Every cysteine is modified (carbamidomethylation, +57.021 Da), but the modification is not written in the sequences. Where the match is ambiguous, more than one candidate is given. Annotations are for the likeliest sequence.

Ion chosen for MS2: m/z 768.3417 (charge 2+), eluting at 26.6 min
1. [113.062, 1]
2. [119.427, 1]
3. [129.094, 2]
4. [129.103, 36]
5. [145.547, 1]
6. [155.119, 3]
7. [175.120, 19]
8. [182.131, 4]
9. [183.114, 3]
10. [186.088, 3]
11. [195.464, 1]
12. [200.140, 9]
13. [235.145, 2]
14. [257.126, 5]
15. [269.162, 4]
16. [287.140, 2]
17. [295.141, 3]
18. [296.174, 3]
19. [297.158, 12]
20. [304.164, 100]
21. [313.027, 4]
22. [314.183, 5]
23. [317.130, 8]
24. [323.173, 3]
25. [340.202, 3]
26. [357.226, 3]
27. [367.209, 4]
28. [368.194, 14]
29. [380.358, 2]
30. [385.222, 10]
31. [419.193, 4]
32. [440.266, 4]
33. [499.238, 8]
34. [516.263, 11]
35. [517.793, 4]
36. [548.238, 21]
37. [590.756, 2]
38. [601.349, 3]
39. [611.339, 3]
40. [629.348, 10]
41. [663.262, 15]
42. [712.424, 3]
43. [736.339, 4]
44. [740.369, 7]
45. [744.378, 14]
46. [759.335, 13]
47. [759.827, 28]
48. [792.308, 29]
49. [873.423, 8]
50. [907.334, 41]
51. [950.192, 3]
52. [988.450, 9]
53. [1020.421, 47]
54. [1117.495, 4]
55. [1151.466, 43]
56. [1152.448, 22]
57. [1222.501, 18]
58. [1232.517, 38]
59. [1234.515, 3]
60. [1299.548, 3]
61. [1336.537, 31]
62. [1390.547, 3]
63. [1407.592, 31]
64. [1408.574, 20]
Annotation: y1 = 175.120, y2 = 304.164, y3 = 419.193, y4 = 548.238, y5 = 663.262, y6 = 792.308, y7 = 907.334, y8 = 1020.421, y9 = 1151.466, y10 = 1222.501, y11 = 1336.537, y12 = 1407.592, b2 = 200.140, b3 = 314.183, b4 = 385.222, b5 = 516.263, b6 = 629.348, b7 = 744.378, b8 = 873.423, b9 = 988.450, b10 = 1117.495, b11 = 1232.517, y2-NH3 = 287.140, y12-NH3 = 1390.547, b2-H2O = 182.131, b2-NH3 = 183.114, b3-H2O = 296.174, b3-NH3 = 297.158, b4-H2O = 367.209, b4-NH3 = 368.194, b5-NH3 = 499.238, b6-H2O = 611.339, a4 = 357.226, prec-H2O^2+ = 759.335, prec-NH3^2+ = 759.827, internal AN = 186.088, internal ANA = 257.126, internal NAM = 317.130
Possible sequences:
1. KANAMLDEDEDER, 99%
PTMs: none | Elemental formula: C60H98N18O27S | Monoisotopic mass: 1534.6570 Da | Mass error: +7.7 ppm

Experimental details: Organism(s): Homo sapiens. Cleavage enzyme: trypsin. Fragmentation mode: HCD.